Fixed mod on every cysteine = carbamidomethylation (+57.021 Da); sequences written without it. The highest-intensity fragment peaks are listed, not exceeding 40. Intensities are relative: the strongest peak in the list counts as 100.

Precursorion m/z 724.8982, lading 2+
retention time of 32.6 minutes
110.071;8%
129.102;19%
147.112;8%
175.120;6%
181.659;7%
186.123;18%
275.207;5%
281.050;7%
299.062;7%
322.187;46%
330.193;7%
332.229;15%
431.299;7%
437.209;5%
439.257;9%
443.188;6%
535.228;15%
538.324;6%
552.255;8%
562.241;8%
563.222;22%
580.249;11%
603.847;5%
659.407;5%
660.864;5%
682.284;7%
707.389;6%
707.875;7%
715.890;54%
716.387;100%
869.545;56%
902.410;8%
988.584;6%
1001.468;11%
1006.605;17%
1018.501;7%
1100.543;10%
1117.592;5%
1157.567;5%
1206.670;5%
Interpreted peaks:
147.112 → y1+ +K
275.207 → y2+ +K
332.229 → y3+ +G
431.299 → y4+ +V
659.407 → y6+ +EV
869.545 → y8+ +PI
1006.605 → y9+ +H
1206.670 → y11+ +AE
603.847 → y11++
660.864 → y12++ +N
443.188 → b4+
580.249 → b5+ +H
1018.501 → b9+
129.102 → y1-H2O+
988.584 → y9-H2O+
562.241 → b5-H2O+
563.222 → b5-NH3+
902.410 → b8-NH3+
1001.468 → b9-NH3+
1100.543 → b10-NH3+
1157.567 → b11-NH3+
552.255 → a5+
715.890 → precursor-H2O++
716.387 → precursor-NH3++
186.123 → int. GK
439.257 → int. PIEV
538.324 → int. PIEVV
110.071 → immonium H
Interpretation: QNAEHPIEVVGKK
Reliability: secure
Molecular formula: C63H105N19O20
Calculated mass: 1447.7783 Da
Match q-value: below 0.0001
Protein: Ketol-acid reductoisomerase (NADP(+)) (ilvC, P9WKJ7)
Observed mass: 1447.782 Da
Order taken from the database: A3-E4, P6-I7, E8-V9

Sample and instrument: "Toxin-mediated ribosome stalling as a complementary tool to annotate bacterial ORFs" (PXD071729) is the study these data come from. Organism: Mycobacterium tuberculosis H37Rv. Enzyme used for proteolysis: trypsin. Note that the instrument was Orbitrap Eclipse.